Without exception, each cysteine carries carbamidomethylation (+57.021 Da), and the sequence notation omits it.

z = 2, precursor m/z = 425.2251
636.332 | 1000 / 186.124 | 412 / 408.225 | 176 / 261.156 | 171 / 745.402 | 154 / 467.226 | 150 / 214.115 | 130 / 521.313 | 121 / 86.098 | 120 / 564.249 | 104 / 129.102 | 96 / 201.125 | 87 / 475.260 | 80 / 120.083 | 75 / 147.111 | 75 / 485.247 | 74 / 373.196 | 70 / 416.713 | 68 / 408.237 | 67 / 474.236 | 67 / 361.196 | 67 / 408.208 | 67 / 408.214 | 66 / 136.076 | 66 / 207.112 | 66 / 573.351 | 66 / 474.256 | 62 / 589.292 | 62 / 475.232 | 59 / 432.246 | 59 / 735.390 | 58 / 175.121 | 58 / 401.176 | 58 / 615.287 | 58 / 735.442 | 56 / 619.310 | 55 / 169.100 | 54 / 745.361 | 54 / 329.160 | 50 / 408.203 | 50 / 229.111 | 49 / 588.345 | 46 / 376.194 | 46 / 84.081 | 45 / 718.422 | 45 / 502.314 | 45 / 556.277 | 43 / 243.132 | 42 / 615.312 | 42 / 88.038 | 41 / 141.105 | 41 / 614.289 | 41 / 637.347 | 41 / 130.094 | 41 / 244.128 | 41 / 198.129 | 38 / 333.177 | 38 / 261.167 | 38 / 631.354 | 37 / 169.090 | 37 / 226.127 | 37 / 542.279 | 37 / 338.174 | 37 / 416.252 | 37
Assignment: NVDIFNK, 99%
Formula: C38H60N10O12; Cleavages seen: 6 of 6; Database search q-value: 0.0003; Observed mass: 848.436 Da
Marked peaks: 147.111 -> y1, 261.156 -> y2, 408.225 -> y3, 521.313 -> y4, 636.332 -> y5, 735.390 -> y6, 214.115 -> b2, 589.292 -> b5, 129.102 -> y1-H2O, 244.128 -> y2-NH3, 619.310 -> y5-NH3, 186.124 -> a2, 416.713 -> p-NH3²⁺, 84.081 -> immonium K-NH3, 86.098 -> immonium L/I, 88.038 -> immonium D, 120.083 -> immonium F

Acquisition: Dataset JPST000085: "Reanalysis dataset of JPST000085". The sample originates from Homo sapiens. Sample conditions: strain: 585A1 induced pluripotent stem cell line; material: cells. Digested with trypsin. Measured on TripleTOF 5600.